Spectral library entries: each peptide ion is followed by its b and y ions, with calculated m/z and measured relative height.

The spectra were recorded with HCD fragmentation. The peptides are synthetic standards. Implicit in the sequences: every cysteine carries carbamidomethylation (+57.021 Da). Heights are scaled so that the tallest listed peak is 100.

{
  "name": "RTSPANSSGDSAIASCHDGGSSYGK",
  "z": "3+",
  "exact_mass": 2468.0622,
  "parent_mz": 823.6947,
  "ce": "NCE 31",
  "mass_to_charge": [147.113, 204.134, 345.188, 367.198, 454.199, 487.220, 530.736, 534.214, 566.255, 577.730, 598.283, 613.249, 622.797, 627.321, 655.305, 669.791, 714.353, 748.825, 770.332, 801.385, 806.339, 907.390, 907.890, 936.400, 973.433, 1008.427, 1060.465, 1062.948, 1067.421, 1131.503, 1133.475, 1154.453, 1161.986, 1225.490, 1244.587, 1315.624, 1338.574, 1562.686],
  "y": [25, 46, 15, 26, 11, 14, 36, 19, 27, 36, 58, 46, 11, 16, 36, 29, 12, 24, 43, 12, 14, 52, 36, 12, 42, 13, 11, 11, 26, 100, 19, 71, 17, 87, 36, 19, 20, 13],
  "assignment": ["y1+", "y2+", "b3+", "y3+", "y9++", "b10++", "b11++", "y10++", "b12++", "y11++", "y6+", "y12++", "b13++", "b6+", "y7+", "y13++", "b7+", "y15++", "y8+", "b8+", "y16++", "y9+", "b18++", "b19++", "b10+", "b21++", "b11+", "y22++", "y10+", "b12+", "b23++", "y11+", "b24++", "y12+", "b13+", "b14+", "y13+", "b16+"]
}

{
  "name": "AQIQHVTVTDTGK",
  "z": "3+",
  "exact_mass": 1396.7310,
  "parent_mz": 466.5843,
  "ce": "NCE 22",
  "mass_to_charge": [147.113, 200.103, 204.134, 261.132, 305.182, 310.666, 313.187, 339.190, 361.190, 389.714, 410.724, 420.209, 439.248, 479.254, 521.257, 543.283, 547.285, 578.305, 599.825, 620.325, 663.854, 677.373, 721.373, 778.421, 820.441, 877.489, 957.500],
  "y": [2, 29, 1, 1, 6, 1, 2, 2, 1, 4, 1, 2, 1, 15, 8, 12, 1, 4, 100, 8, 6, 1, 12, 2, 4, 1, 4],
  "assignment": ["y1+", "b2+", "y2+", "y5++", "y3+", "y6++", "b3+", "b6++", "y7++", "b7++", "y8++", "y4+", "b8++", "y9++", "y5+", "y10++", "b10++", "b5+", "y11++", "y6+", "y12++", "b6+", "y7+", "b7+", "y8+", "b8+", "y9+"]
}

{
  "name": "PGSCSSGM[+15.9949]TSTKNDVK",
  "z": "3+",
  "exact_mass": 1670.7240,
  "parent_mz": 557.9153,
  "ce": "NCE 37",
  "mass_to_charge": [147.113, 155.081, 242.114, 246.181, 402.144, 475.251, 603.346, 633.230, 704.394, 713.782, 791.426, 892.473],
  "y": [66, 32, 14, 100, 11, 19, 12, 10, 21, 19, 26, 16],
  "assignment": ["y1+", "b2+", "b3+", "y2+", "b4+", "y4+", "y5+", "b7+", "y6+", "b14++", "y7+", "y8+"]
}

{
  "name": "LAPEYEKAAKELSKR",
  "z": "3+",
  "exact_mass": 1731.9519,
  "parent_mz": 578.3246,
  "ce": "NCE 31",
  "mass_to_charge": [175.119, 185.128, 303.214, 316.690, 380.737, 390.246, 416.216, 416.256, 451.735, 451.775, 487.253, 503.330, 515.822, 580.343, 632.373, 661.875, 726.396, 760.468, 774.923, 810.441, 1030.637, 1322.743],
  "y": [10, 20, 1, 1, 2, 4, 2, 2, 2, 1, 1, 7, 6, 5, 9, 39, 24, 3, 100, 9, 2, 1],
  "assignment": ["y1+", "b2+", "y2+", "y5++", "y6++", "y3+", "b7++", "y7++", "b8++", "y8++", "b9++", "y4+", "y9++", "y10++", "y5+", "y11++", "y12++", "y6+", "y13++", "y14++", "y9+", "y11+"]
}

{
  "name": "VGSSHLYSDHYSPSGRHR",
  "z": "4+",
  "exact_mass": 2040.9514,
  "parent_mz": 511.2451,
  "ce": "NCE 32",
  "mass_to_charge": [157.097, 175.119, 312.178, 355.196, 366.185, 398.712, 468.220, 480.244, 487.892, 525.587, 542.246, 548.773, 571.273, 600.284, 606.287, 623.287, 629.294, 648.302, 649.803, 731.335, 787.877, 946.427],
  "y": [11, 12, 4, 5, 15, 8, 4, 25, 9, 11, 8, 25, 30, 14, 8, 4, 24, 100, 15, 29, 18, 4],
  "assignment": ["b2+", "y1+", "y2+", "y6++", "y9+++", "y7++", "b5+", "y8++", "y12+++", "y13+++", "b10++", "y9++", "y14+++", "y15+++", "y10++", "b17+++", "y16+++", "y17+++", "y11++", "y12++", "y13++", "b9+"]
}

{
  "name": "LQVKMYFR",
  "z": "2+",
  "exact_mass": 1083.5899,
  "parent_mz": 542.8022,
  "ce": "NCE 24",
  "mass_to_charge": [175.119, 242.150, 322.187, 341.218, 372.697, 422.231, 469.313, 485.251, 486.260, 600.354, 616.291, 744.386, 763.417, 843.455, 910.486, 971.513],
  "y": [8, 87, 3, 22, 3, 21, 1, 16, 27, 4, 45, 60, 2, 100, 2, 2],
  "assignment": ["y1+", "b2+", "y2+", "b3+", "y5++", "y6++", "b4+", "y3+", "y7++", "b5+", "y4+", "y5+", "b6+", "y6+", "b7+", "y7+"]
}

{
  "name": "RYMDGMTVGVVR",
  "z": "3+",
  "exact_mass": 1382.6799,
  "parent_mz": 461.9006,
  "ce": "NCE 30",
  "mass_to_charge": [175.119, 265.176, 274.187, 373.256, 428.178, 430.277, 451.212, 529.346, 566.239, 623.261, 630.393, 754.301, 855.349],
  "y": [11, 2, 5, 6, 5, 100, 2, 34, 17, 44, 23, 27, 19],
  "assignment": ["y1+", "y5++", "y2+", "y3+", "b7++", "y4+", "b3+", "y5+", "b4+", "b5+", "y6+", "b6+", "b7+"]
}